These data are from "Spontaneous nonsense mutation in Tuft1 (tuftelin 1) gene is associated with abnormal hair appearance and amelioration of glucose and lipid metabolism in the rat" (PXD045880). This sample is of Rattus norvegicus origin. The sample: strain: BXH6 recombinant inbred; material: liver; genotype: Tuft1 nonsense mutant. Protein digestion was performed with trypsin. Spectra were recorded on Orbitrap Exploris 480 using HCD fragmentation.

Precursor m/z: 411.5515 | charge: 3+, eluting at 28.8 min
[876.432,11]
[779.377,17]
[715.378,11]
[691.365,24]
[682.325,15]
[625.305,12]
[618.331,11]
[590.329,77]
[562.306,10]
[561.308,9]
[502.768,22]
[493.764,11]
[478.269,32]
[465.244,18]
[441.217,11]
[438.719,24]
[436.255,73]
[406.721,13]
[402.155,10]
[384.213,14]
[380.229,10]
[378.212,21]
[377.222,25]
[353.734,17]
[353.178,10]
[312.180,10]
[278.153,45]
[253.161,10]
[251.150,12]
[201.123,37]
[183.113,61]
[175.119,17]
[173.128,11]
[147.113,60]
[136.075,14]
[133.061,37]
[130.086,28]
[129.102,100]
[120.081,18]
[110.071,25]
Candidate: EVKPPGM[Oxidation]TVMK, confident, 99%
Monoisotopic mass: 1231.6305 Da
Mass error: +1.8 ppm
Explained intensity: 65%
Backbone bonds with an ion: 9 of 10
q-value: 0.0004
From protein: Phytanoyl-CoA dioxygenase, peroxisomal (Phyh, P57093)
Residues: 92-102
Organism: Rattus norvegicus
Observed mass: 1231.633 Da
Order not shown by the fragments: E1-V2
Labelled peaks:
[876.432,11] y8
[779.377,17] y7
[715.378,11] y7-CH4SO
[691.365,24] ?
[682.325,15] y6
[625.305,12] y5
[618.331,11] y6-CH4SO
[590.329,77] b6-H2O
[562.306,10] ?
[561.308,9] y5-CH4SO
[502.768,22] y9^2
[493.764,11] y9-H2O^2
[478.269,32] y4
[465.244,18] ?
[441.217,11] ?
[438.719,24] y8^2
[436.255,73] b4-H2O
[406.721,13] y8-CH4SO^2
[402.155,10] ?
[384.213,14] ?
[380.229,10] int(KPPG)
[378.212,21] ?
[377.222,25] y3
[353.734,17] ?
[353.178,10] ?
[312.180,10] ?
[278.153,45] y2
[253.161,10] ?
[251.150,12] ?
[201.123,37] a2
[183.113,61] ?
[175.119,17] ?
[173.128,11] ?
[147.113,60] y1
[136.075,14] ?
[133.061,37] ?
[130.086,28] y1-NH3
[129.102,100] y1-H2O
[120.081,18] ?
[110.071,25] ?